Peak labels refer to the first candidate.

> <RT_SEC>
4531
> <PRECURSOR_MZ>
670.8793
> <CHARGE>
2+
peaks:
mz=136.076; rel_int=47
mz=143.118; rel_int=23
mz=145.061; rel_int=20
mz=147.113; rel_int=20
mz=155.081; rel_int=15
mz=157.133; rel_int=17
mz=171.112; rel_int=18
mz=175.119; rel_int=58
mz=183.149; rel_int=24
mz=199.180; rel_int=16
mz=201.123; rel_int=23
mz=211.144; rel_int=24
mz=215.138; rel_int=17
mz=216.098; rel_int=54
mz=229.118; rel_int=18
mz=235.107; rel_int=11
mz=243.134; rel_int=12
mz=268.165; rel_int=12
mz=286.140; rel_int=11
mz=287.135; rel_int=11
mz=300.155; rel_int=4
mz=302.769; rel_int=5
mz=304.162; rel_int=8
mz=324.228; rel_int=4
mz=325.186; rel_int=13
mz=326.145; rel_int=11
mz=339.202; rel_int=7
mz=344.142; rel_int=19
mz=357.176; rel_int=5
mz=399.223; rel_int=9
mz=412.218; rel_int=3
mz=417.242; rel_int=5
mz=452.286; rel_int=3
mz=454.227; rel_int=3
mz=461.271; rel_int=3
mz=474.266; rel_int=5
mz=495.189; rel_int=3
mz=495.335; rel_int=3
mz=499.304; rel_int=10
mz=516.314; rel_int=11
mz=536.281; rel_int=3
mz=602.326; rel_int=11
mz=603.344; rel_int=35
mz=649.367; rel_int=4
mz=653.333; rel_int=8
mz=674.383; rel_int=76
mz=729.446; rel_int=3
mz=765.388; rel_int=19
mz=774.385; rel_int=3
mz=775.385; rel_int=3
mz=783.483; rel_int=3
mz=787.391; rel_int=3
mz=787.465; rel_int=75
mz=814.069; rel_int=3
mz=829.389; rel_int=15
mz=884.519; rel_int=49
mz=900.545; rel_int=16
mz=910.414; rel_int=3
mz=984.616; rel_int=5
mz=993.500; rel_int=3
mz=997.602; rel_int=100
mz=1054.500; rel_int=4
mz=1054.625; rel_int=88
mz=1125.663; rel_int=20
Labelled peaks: [(145.061, "b2"), (155.081, "internal GP"), (175.119, "y1"), (183.149, "internal PL-CO"), (211.144, "internal PL"), (215.138, "internal LE-CO"), (216.098, "b3"), (243.134, "internal LE"), (268.165, "internal GPL"), (287.135, "b4"), (304.162, "y2"), (324.228, "internal PLL"), (326.145, "b5-H2O"), (339.202, "internal AGPL"), (417.242, "y3"), (499.304, "y9++"), (516.314, "y4"), (536.281, "b7-H2O"), (603.344, "y5"), (649.367, "b8-H2O"), (674.383, "y6"), (787.465, "y7"), (900.545, "y8"), (997.602, "y9"), (1054.625, "y10"), (1125.663, "y11")]
Plausible peptides:
#1 SGAAGPLLASVLER 99%
Modifications: none
Calculated monoisotopic mass: 1339.7460 Da
Matched intensity: 63%
Cleavages seen: 12 of 13
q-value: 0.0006

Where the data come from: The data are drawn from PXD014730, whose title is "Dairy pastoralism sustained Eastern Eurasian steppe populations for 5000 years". The sample: organism: Homo sapiens (ancient); material: dental calculus; extract: demineralized, SP3 protein extraction. The proteins were cleaved with trypsin. Mass spectrometer: Q Exactive.